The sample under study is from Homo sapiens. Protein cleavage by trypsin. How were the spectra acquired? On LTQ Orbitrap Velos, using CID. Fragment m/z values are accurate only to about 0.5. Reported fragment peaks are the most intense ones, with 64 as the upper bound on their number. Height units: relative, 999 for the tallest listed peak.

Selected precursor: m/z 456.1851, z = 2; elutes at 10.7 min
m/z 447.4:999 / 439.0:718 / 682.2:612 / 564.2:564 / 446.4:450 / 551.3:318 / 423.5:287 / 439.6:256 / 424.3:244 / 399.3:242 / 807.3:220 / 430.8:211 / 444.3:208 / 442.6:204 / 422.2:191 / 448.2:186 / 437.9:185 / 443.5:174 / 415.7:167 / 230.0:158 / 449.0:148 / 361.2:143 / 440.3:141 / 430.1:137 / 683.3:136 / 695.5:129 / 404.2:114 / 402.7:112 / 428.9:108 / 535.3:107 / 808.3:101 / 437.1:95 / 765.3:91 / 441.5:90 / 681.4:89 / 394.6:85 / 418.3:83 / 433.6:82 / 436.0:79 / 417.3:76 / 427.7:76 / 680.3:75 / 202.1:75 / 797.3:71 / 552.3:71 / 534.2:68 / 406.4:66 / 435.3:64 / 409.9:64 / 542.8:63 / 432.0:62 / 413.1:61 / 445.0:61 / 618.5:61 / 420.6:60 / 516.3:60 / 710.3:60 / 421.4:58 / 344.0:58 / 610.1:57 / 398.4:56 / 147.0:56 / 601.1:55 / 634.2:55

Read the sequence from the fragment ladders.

With a charge of 2+, the precursor at m/z 456.1851 amounts to 910.356 Da as a neutral molecule.

y series, read from the C-terminus, starting from water plus a proton (19.018):
y1 147.0: +128.0 = K/Q
y3 422.2: +275.2 = possibly F + K/Q, or K/Q + M(+15.99)
y4 551.3: +129.1 = E
y5 682.2: +130.9 = M
y6 797.3: +115.1 = D
Subtract the last y ion from the whole peptide (MH+): 114.1 = N

b series, reading in from the N-terminus, initial value a proton (1.007):
b2 230.0: +229.0 = possibly D + N, or K/Q + T
b3 361.2: +131.2 = M
b ion 765.3: +404.1 = an unassigned stretch
From: last b ion; to: whole peptide (MH+ - H2O); difference: 128.1 = K/Q

These steps get as far as NDME<gap 275.2>(K/Q), leaving the gaps open.

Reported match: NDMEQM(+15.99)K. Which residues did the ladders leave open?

- QM(+15.99): calculated 275.094, observed 275.2
Total: 910.352 Da calculated, 910.356 Da from the precursor.

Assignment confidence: 99%
Labelled peaks: 147.0 (y1); 202.1 (a2); 230.0 (b2); 344.0 (b3-17); 361.2 (b3); 399.3 (y6(2+)); 404.2 (y3-18); 422.2 (y3); 447.4 (precursor-18(2+)); 534.2 (y4-17); 551.3 (y4); 552.3 (y4 isotope); 601.1 (b5-17); 682.2 (y5); 683.3 (y5 isotope); 765.3 (b6); 797.3 (y6)